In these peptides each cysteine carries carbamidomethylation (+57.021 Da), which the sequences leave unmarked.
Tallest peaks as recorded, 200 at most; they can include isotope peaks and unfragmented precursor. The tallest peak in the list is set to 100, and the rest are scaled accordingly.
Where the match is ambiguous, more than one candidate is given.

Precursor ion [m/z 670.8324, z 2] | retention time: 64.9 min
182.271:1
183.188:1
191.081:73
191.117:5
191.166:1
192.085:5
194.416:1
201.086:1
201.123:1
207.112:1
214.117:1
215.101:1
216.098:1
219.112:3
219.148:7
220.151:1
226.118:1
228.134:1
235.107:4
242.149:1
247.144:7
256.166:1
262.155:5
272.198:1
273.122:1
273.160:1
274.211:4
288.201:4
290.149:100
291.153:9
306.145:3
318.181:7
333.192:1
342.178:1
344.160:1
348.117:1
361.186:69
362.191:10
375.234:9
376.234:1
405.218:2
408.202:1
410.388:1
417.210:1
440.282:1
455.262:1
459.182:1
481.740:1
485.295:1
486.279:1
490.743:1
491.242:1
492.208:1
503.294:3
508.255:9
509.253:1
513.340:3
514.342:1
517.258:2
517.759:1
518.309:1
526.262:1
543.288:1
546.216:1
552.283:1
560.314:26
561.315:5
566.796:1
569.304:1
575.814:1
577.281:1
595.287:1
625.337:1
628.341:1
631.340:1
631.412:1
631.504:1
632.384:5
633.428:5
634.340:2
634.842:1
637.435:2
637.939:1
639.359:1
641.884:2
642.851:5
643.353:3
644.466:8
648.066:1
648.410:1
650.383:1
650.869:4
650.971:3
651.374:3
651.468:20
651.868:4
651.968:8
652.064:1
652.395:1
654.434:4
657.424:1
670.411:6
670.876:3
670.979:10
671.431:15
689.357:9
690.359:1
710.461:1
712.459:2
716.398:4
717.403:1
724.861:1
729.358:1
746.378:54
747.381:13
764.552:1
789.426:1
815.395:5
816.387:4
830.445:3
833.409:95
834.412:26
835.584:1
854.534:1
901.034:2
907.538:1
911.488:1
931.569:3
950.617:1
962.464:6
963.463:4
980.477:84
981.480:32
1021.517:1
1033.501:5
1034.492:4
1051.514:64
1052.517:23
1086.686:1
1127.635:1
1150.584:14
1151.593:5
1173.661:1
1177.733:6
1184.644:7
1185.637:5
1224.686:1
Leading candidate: (+43.01)-FVAFSGEGQSLR, probability 99%
Precursor error: -1.4 ppm
Cleavages seen: 10 of 11
Precursor neutral mass: 1339.650 Da
Stretches of unproven order: L11-R12
Explained peaks: 191.081 b1, 191.117 internal AF-28, 192.085 b1 iso1, 201.123 internal SL, 207.112 internal FS-28, 216.098 internal QS, 219.112 internal AF, 235.107 internal FS, 262.155 a2, 288.201 y2, 290.149 b2, 291.153 b2 iso1, 306.145 internal AFS, 318.181 internal VAF, 333.192 a3, 361.186 b3, 362.191 b3 iso1, 375.234 y3, 376.234 y3 iso1, 408.202 y8-18(2+), 417.210 y8(2+), 481.740 y9-18(2+), 490.743 y9(2+), 491.242 y9(2+) iso1, 503.294 y4, 508.255 b4, 509.253 b4 iso1, 517.258 y10-18(2+), 517.759 y10-18(2+) iso1, 526.262 y10(2+), 543.288 y5-17, 560.314 y5, 561.315 y5 iso1, 577.281 b5-18, 595.287 b5, 689.357 y6, 690.359 y6 iso1, 729.358 y7-17, 746.378 y7, 747.381 y7 iso1, 815.395 y8-18, 816.387 y8-17, 833.409 y8, 834.412 y8 iso1, 962.464 y9-18, 963.463 y9-18 iso1, 980.477 y9, 981.480 y9 iso1, 1033.501 y10-18, 1051.514 y10, 1052.517 y10 iso1, 1150.584 y11, 1151.593 y11 iso1

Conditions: The sample material stems from Homo sapiens. The digesting enzyme was trypsin. Ion dissociation was performed by HCD.